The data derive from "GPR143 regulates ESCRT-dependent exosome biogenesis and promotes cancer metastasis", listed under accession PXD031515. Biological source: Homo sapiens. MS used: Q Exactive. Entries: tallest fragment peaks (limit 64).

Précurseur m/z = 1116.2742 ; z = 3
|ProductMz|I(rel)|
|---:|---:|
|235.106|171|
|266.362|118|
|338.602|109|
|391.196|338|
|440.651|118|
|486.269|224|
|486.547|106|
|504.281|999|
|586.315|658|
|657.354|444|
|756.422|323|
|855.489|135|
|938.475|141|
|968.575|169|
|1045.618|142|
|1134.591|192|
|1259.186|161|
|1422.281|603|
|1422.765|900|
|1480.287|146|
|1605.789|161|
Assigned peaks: -
Candidate: unassigned
Precursor neutral mass: 3345.801 Da